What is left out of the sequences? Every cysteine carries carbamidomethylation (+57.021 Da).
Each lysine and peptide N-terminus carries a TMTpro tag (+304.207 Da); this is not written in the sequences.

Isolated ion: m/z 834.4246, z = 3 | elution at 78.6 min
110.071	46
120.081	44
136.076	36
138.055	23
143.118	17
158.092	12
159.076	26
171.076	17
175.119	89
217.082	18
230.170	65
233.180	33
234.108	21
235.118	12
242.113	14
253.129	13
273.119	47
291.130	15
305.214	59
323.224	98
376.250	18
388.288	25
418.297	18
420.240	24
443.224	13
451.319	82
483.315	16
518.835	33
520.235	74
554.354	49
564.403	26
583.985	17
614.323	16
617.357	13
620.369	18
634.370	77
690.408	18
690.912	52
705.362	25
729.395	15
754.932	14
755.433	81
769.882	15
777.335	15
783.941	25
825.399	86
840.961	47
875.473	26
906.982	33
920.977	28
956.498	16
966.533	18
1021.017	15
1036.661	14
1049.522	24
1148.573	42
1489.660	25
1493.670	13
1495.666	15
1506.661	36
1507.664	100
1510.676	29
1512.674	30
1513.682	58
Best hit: DKLAACLEGNCAEGLGTN - 0.99
PTMs: only the fixed ones; Elemental formula: C91[13C]14H175N25[15N]4O36S2; Monoisotopic mass: 2500.2547 Da; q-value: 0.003; From protein: Prothrombin (F2, P00734); Location: 98-115; Species: Homo sapiens
Matched peaks:
ion	m/z
y2-NH3	217.082
y2	234.108
y3-H2O	273.119
y3	291.130
cleaved tag	305.214
b1	420.240
y5-H2O	443.224
b3++	483.315
b4++	518.835
b5++	554.354
b6++	634.370
b7++	690.912
b8++	755.433
b9++	783.941
b10++	840.961
b11++	920.977
b12++	956.498
b13++	1021.017
b4	1036.661
b14++	1049.522

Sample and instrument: Sample origin: Homo sapiens. Digestion of the proteins employed trypsin. For these measurements the instrument was Orbitrap Exploris 480 and fragmentation was done by HCD.